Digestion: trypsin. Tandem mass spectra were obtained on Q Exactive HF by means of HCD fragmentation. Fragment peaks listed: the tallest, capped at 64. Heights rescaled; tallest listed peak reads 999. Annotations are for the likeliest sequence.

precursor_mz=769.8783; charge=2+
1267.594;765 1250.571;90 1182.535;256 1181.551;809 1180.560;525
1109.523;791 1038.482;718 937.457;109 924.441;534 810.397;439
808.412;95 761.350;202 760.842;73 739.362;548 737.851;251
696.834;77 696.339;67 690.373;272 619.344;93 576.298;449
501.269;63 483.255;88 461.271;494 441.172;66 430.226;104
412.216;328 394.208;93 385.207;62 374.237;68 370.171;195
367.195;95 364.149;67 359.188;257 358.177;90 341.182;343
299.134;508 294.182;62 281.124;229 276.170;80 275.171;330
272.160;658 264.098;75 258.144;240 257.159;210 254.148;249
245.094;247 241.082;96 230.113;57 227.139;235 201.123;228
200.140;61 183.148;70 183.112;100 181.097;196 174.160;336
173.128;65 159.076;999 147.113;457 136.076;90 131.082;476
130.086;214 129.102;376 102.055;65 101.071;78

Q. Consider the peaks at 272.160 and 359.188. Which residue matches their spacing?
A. Taking the difference yields 87.028, in agreement with serine (S), residue mass 87.032.

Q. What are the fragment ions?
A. {"147.113": "y1", "275.171": "y2", "374.237": "y3", "461.271": "y4", "576.298": "y5", "739.362": "y6", "810.397": "y7", "924.441": "y8", "1038.482": "y9", "1109.523": "y10", "1180.560": "y11", "1267.594": "y12", "159.076": "b2", "272.160": "b3", "359.188": "b4", "430.226": "b5", "501.269": "b6", "129.102": "y1-H2O", "130.086": "y1-NH3", "257.159": "y2-H2O", "258.144": "y2-NH3", "1250.571": "y12-NH3", "254.148": "b3-H2O", "341.182": "b4-H2O", "412.216": "b5-H2O", "483.255": "b6-H2O", "131.082": "a2", "173.128": "internal-LS-CO", "183.112": "internal-LS-H2O", "201.123": "internal-LS", "230.113": "internal-SAA", "101.071": "immonium Q", "136.076": "immonium Y"}

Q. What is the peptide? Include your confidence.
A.
#1 SALSAANNAYDSVQK (confidence 99%)

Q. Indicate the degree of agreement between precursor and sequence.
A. The theoretical value, m/z 769.8759, yields a relative error of +3.1 ppm.

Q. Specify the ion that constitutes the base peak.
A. The peak at m/z 159.076 comes from b2, that is, the first 2 residues (SA), charge 1+.

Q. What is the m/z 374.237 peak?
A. The peak at m/z 374.237 is the ion y3, which here means the last 3 residues (VQK), charge 1+.